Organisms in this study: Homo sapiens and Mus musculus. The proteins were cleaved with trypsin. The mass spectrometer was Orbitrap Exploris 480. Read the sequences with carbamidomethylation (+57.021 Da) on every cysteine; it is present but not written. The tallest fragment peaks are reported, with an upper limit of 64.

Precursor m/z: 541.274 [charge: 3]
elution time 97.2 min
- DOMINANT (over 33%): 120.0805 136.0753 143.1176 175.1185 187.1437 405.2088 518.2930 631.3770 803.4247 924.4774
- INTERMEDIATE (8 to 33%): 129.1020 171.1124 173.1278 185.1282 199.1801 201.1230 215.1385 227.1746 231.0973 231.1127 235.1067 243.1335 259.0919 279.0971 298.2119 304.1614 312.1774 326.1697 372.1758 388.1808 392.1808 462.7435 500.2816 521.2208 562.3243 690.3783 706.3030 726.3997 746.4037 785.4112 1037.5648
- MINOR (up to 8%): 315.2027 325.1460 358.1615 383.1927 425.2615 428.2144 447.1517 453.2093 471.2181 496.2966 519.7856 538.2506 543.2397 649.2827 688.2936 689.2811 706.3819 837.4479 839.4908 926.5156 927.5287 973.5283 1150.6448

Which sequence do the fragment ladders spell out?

The neutral mass is 1620.800 Da for the 3+ precursor at m/z 541.274.

The y series goes from the C-terminus, and its starting value is water plus a proton (19.018):
y1 175.1185: +156.1007 = R
y2 304.1614: +129.0429 = E
y3 405.2088: +101.0474 = T
y4 518.2930: +113.0842 = L/I
y5 631.3770: +113.0840 = L/I
y6 746.4037: +115.0267 = D
y7 803.4247: +57.0210 = G
y9 973.5283: +170.1036 = a gap consistent with A + V, or G + L/I
Final y -> MH+: 648.28 = a stretch of undetermined residues

b series, read from the N-terminus, starting from a proton (1.007):
b2 279.0971: +278.0898 = a gap consistent with D + Y, or F + M, or M + M(+15.99)
b3 392.1808: +113.0837 = L/I
b4 521.2208: +129.0400 = E
b5 649.2827: +128.0619 = Q
b6 706.3030: +57.0203 = G

Joining the ladders at b 706.3030 and y 803.4247: 113.09 = L/I

Combined: [gap 278.0898]LEQGLGDLLTER. These steps give only the mass of each gap. Any L could be I.

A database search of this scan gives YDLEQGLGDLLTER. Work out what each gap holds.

278.0898 = YD (calculated 278.090)
Whole peptide: calculated 1620.800 Da, measured 1620.800.

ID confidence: 0.99
Peak annotations: 136.0753 (immonium Y), 143.1176 (int GL-CO), 171.1124 (int GL), 175.1185 (y1), 187.1437 (int LT-CO), 199.1801 (int LL-CO), 215.1385 (int LT), 227.1746 (int LL), 231.0973 (int TE), 243.1335 (int LE), 279.0971 (b2), 304.1614 (y2), 358.1615 (int DLE), 388.1808 (y3-NH3), 392.1808 (b3), 405.2088 (y3), 428.2144 (int LEQG), 500.2816 (y4-H2O), 518.2930 (y4), 521.2208 (b4), 631.3770 (y5), 649.2827 (b5), 688.2936 (b6-H2O), 689.2811 (b6-NH3), 706.3030 (b6), 746.4037 (y6), 785.4112 (y7-H2O), 803.4247 (y7), 973.5283 (y9)